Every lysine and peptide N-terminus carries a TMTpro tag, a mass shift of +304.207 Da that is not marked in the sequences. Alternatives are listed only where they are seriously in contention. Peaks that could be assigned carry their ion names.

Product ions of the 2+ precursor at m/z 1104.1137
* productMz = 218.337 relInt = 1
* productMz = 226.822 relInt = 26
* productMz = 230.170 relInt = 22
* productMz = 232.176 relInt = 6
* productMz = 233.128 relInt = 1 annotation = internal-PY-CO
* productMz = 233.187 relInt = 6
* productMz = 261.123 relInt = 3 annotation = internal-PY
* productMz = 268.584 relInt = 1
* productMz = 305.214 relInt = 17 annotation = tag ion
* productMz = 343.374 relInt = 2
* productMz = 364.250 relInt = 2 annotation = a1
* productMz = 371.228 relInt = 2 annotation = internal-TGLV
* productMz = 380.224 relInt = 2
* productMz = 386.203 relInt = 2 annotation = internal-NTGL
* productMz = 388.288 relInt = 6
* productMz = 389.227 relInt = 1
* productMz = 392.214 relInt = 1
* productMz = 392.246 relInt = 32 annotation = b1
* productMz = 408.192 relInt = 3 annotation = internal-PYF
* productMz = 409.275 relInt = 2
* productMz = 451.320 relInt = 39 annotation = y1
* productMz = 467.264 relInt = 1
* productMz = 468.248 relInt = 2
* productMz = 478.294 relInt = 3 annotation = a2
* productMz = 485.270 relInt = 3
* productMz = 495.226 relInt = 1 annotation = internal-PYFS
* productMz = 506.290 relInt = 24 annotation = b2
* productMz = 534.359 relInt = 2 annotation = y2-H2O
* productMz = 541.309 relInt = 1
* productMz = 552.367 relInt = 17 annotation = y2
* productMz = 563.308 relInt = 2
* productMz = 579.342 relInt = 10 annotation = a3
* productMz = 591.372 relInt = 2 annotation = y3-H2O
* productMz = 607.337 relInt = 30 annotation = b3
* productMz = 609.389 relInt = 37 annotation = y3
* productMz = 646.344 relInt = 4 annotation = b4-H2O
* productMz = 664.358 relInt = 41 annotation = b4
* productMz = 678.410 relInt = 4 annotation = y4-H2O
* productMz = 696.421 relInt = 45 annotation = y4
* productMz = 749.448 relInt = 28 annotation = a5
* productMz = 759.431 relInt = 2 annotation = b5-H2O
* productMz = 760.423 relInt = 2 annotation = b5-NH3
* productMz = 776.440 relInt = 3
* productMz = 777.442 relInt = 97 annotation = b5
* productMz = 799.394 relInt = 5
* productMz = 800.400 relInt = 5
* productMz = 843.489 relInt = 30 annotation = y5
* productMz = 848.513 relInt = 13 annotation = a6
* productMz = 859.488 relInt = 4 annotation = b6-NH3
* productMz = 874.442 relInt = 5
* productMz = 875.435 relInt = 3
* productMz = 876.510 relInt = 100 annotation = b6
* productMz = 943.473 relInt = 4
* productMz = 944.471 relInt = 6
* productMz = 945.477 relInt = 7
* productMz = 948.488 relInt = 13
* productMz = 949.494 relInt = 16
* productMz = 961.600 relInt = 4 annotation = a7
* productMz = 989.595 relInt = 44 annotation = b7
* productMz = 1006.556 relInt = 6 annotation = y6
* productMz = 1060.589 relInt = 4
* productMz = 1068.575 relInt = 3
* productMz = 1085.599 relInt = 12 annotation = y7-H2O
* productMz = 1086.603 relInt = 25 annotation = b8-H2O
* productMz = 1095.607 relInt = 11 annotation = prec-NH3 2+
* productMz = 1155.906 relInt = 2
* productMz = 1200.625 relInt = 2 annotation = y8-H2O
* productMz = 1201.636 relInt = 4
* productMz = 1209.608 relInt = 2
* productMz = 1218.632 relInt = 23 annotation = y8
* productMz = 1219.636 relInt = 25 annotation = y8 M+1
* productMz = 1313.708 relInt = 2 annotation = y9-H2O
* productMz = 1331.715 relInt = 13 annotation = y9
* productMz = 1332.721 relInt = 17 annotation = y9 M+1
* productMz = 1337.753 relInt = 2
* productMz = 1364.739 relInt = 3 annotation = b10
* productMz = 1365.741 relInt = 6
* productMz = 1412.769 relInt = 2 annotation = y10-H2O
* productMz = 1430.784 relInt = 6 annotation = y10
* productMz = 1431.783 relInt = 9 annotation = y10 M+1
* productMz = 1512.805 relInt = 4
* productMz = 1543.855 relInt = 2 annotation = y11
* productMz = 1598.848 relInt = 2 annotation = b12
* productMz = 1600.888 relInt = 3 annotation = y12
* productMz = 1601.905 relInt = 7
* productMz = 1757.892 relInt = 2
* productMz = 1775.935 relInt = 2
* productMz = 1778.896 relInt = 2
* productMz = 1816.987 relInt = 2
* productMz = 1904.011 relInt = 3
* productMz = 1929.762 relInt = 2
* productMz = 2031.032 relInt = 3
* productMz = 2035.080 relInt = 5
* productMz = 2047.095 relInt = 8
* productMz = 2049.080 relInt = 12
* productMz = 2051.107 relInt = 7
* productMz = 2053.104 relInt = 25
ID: SNTGLVIDPYFSGTK
Chance of being right: 0.99
Mods: only the fixed ones
Monoisotopic mass: 2206.2131 Da
Mass error: -0.1 ppm
Share of listed intensity explained: 76%
Bonds covered: 13 of 14
Observed mass: 2206.213 Da
Order not shown by the fragments: D8-P9

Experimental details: Enzymatic digestion was performed using trypsin. Data were collected on Orbitrap Fusion Lumos.